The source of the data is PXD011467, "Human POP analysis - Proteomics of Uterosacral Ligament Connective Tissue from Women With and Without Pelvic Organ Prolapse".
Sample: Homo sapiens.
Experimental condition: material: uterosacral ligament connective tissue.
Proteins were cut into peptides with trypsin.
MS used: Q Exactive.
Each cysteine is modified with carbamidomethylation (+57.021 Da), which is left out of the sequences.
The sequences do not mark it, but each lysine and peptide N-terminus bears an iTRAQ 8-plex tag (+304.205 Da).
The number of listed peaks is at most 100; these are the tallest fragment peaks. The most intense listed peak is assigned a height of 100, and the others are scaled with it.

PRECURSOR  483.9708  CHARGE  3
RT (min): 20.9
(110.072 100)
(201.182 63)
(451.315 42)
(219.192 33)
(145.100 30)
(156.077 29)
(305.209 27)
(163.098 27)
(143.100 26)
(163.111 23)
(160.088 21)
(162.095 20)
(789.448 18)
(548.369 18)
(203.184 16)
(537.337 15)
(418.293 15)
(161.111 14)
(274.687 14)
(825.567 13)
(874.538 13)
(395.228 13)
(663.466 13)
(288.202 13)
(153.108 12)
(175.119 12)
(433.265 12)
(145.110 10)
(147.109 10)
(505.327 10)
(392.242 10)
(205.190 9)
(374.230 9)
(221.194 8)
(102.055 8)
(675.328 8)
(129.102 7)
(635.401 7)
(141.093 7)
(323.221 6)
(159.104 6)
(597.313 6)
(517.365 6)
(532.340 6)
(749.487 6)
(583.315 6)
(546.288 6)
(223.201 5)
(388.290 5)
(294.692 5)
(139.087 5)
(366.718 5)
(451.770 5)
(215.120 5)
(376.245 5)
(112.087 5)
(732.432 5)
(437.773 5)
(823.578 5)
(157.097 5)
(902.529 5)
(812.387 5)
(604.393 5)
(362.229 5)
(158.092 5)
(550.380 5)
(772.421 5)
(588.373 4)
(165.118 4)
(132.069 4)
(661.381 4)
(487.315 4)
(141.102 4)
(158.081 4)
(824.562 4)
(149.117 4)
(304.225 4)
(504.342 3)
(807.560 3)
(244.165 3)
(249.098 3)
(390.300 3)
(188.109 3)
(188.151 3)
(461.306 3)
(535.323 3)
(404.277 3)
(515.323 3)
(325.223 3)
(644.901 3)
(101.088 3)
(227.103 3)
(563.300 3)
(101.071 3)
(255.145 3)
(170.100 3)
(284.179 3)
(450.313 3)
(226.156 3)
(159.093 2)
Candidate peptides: {"LSVEAPPK selected as M+1": 0.30}
Precursor neutral mass: 1448.891 Da (M+1 peak)
Explained peaks: 102.06 immonium E | 274.69 y2++ | 305.21 cleaved tag | 390.30 a1+ | 418.29 b1+ | 451.32 y1+ | 487.32 b2-H2O+ | 505.33 b2+ | 548.37 y2+ | 604.39 b3+